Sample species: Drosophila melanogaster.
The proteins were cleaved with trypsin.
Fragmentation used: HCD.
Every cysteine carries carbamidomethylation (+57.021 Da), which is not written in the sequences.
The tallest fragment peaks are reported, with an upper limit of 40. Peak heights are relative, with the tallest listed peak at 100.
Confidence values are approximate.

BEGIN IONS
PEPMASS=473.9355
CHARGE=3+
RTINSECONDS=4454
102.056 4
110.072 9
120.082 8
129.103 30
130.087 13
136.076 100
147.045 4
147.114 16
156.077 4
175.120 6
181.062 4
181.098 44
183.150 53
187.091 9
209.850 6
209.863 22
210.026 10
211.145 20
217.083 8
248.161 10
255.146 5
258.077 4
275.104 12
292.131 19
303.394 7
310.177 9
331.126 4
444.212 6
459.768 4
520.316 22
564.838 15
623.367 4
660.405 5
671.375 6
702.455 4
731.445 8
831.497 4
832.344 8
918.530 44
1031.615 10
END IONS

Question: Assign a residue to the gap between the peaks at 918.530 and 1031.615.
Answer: The observed gap, 113.085, agrees with the residue mass of leucine or isoleucine (L/I), 113.084.

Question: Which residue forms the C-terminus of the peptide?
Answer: Lysine, written K.

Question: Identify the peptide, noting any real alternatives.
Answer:
  YQPISENIKVTK | 0.99

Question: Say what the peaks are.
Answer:
imm E 102.056
y1-18 129.103
y1-17 130.087
imm Y 136.076
y1 147.114
int. PI-28 183.150
int. PI 211.145
int. SE 217.083
y2 248.161
b2-17 275.104
b2 292.131
int. SEN 331.126
int. ISEN 444.212
y8(2+) 459.768
y10(2+) 564.838
y6 702.455
y7 831.497
y8 918.530
y9 1031.615

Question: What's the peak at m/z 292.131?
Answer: m/z 292.131 = b2; the first 2 residues (YQ), charge 1+.

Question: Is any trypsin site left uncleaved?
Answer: missed=1; after K9.

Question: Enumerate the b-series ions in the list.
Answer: b2.